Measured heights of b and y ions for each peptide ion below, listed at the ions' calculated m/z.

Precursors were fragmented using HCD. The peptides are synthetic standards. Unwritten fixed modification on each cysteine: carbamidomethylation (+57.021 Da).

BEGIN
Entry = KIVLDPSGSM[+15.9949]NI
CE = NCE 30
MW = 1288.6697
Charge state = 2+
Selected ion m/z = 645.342
(1158.582,14%) = b11
(1048.498,3%) = y10
(1044.539,35%) = b10
(949.430,6%) = y9
(897.504,27%) = b9
(836.345,16%) = y8
(810.472,17%) = b8
(753.451,19%) = b7
(721.319,66%) = y7
(666.419,3%) = b6
(624.266,4%) = y6
(579.795,6%) = b11^2
(569.366,100%) = b5
(537.234,4%) = y5
(522.773,7%) = b10^2
(480.212,3%) = y4
(454.339,47%) = b4
(449.256,4%) = b9^2
(393.180,13%) = y3
(341.255,31%) = b3
(246.145,40%) = y2
(242.186,11%) = b2
(132.102,8%) = y1
END

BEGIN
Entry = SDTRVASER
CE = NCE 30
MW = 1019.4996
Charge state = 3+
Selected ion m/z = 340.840
(561.299,13%) = y5
(559.283,2%) = b5
(467.241,35%) = y8^2
(462.231,17%) = y4
(460.215,6%) = b4
(409.728,100%) = y7^2
(391.194,16%) = y3
(359.204,5%) = y6^2
(304.162,3%) = y2
(230.611,2%) = b4^2
(203.066,5%) = b2
(175.119,27%) = y1
END

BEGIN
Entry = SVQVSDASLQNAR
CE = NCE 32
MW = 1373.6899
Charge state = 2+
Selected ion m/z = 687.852
(1188.597,11%) = y11
(1060.538,50%) = y10
(961.470,100%) = y9
(874.438,26%) = y8
(759.411,34%) = y7
(688.374,32%) = y6
(601.342,13%) = y5
(488.258,13%) = y4
(414.235,8%) = b4
(360.199,10%) = y3
(315.166,60%) = b3
(246.156,4%) = y2
(187.108,27%) = b2
(175.119,6%) = y1
END

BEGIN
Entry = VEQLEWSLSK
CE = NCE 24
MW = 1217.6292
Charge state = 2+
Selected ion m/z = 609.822
(1119.568,21%) = y9
(990.525,100%) = y8
(862.467,66%) = y7
(785.383,3%) = b6
(749.383,62%) = y6
(620.340,48%) = y5
(599.304,8%) = b5
(560.288,17%) = y9^2
(495.766,32%) = y8^2
(470.261,13%) = b4
(434.261,28%) = y4
(357.177,38%) = b3
(347.229,6%) = y3
(234.145,18%) = y2
(229.118,85%) = b2
(147.113,11%) = y1
END